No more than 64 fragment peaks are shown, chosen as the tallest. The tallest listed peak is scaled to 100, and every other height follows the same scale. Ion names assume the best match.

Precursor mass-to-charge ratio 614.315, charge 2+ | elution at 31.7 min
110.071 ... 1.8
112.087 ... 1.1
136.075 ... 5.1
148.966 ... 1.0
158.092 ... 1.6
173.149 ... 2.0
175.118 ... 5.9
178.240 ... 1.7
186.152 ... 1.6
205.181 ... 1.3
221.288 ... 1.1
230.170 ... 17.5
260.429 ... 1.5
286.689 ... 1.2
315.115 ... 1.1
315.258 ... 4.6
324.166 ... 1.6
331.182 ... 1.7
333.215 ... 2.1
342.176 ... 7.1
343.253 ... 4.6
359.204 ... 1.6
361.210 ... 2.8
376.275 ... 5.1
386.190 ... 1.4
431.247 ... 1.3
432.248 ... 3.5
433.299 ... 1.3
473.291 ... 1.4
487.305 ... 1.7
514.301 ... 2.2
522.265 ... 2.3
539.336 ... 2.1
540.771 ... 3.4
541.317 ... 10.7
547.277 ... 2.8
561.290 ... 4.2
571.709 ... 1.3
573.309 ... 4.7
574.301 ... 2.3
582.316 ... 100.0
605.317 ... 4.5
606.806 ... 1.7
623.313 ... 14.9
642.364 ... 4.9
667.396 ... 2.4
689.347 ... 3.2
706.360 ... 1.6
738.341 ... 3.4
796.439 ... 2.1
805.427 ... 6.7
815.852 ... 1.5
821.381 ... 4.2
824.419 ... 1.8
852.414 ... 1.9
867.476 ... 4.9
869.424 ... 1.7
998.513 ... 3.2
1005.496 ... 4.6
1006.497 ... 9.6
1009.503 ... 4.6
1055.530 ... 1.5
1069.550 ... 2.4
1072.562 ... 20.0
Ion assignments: precursor-CH4SO^2 (582.316); whole tag (230.170); y5 (623.313); b3-CH4SO (541.317); y3-NH3 (342.176); b5-CH4SO (805.427); y1 (175.118); immonium Y (136.075); b4-CH4SO (642.364); b1 (343.253); a1 (315.258); b3 (605.317); y7-CH4SO (821.381); y6 (738.341); y4 (522.265); b5 (869.424); y3 (359.204); y1-NH3 (158.092); b4 (706.360); immonium R-NH3 (112.087)
ID: (+229.16)-LM(+15.99)DTYPSR
ID confidence: 99%
Modified residues: a TMT 6/10/11-plex tag on the N-terminus and oxidation on M2 | Elemental formula: C50[13C]4H87N12[15N]O17S | Monoisotopic mass: 1226.6168 Da | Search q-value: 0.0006

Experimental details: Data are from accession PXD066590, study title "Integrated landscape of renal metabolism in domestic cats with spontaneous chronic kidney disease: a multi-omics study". Origin (species): Felis catus. The sample: material: kidney cortex. Cleavage enzyme: trypsin. For these measurements the instrument was Orbitrap Fusion Lumos.